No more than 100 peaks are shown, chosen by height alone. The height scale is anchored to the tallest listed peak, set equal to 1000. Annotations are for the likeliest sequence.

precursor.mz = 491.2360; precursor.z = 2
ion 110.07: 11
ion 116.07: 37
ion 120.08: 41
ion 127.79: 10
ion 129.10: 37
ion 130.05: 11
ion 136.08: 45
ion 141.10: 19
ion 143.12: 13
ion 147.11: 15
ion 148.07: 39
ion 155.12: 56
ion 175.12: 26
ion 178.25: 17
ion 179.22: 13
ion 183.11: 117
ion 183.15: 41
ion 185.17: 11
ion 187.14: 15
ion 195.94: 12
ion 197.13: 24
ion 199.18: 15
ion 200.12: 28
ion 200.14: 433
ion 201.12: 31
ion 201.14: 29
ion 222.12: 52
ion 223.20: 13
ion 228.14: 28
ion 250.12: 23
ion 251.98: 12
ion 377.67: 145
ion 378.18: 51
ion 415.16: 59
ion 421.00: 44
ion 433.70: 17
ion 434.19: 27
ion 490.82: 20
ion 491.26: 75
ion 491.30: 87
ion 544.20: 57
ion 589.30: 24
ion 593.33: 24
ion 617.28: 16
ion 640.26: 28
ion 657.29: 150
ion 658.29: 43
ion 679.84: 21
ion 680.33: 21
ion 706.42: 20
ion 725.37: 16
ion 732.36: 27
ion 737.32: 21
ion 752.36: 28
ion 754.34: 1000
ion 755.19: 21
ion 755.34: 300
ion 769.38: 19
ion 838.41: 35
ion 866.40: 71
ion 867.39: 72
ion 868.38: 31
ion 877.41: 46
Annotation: y1 +P (116.07) | y4 +E[+21.9819]YN (544.20) | y5 +I (657.29) | y6 +P (754.34) | b2 +NL (228.14) | b5 +PIE[+21.9819] (589.30) | b6 +Y (752.36) | b7 +N (866.40) | y5-NH3 (640.26) | y6-NH3 (737.32) | a2 (200.14) | a7 (838.41) | Y immonium (136.08) | a2 M+1 (201.14) | y5 M+1 (658.29) | y6 M+1 (755.34)
Peptide: NLPIEYNP + a sodium ion in place of a proton (+21.982 Da) (site open)
Certainty: very likely
Observed mass: 980.457 Da

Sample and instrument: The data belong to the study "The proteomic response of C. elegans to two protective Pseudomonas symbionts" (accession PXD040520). The sample was taken from Caenorhabditis elegans. Sample details: material: whole body; genotype: wild type; treatment: Pseudomonas lurida MYb11; time: 12 h post L4 (young adult); medium: peptone-free medium plates. Protease used: trypsin. Fragmentation by HCD; spectra measured on Orbitrap Fusion Lumos.